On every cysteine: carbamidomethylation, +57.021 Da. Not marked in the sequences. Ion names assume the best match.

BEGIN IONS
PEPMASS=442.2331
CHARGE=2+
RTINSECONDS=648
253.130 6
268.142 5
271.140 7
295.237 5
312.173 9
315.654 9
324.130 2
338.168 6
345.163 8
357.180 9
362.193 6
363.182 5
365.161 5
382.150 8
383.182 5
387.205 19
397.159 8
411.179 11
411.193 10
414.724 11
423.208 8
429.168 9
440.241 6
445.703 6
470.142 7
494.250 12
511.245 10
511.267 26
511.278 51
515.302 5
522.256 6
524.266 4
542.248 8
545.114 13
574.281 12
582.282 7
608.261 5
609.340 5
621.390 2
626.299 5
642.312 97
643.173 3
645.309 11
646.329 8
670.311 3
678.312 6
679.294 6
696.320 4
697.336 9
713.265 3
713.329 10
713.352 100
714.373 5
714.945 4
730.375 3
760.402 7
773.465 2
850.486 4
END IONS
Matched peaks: y3 +HQR = 440.241; y4 +A = 511.278; y5 +M = 642.312; y6 +A = 713.352; y6^2 = 357.180; y3-NH3 = 423.208; y4-NH3 = 494.250; y6-NH3 = 696.320; internal LAMA = 387.205; internal AMAH = 411.179
First choice: GLAMAHQR (0.98)
PTMs: none | Elemental formula: C36H62N14O10S | Theoretical neutral mass: 882.4494 Da | Intensity explained: 49% | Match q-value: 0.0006 | Protein match: Glutathione hydrolase proenzyme (CCNA_00103, A0A0H3C2R7) | Protein positions: 142-149 | Species: Caulobacter vibrioides | Observed mass: 882.452 Da | Order not fixed by the main ion series: G1-L2, H6-R8

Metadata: The sample was sourced from Caulobacter vibrioides NA1000. Caulobacter vibrioides strains with mutated or truncated PcoB (outer membrane copper transporter) and PcoA were compared by proteomics of periplasmic/outer membrane fractions. The study asks how the PcoB N-terminal domain affects PcoA and PcoB abundance and stability. Sample conditions: strain: NA1000; medium: PYE. Proteins were subjected to digestion with trypsin. Instrument | timsTOF Pro.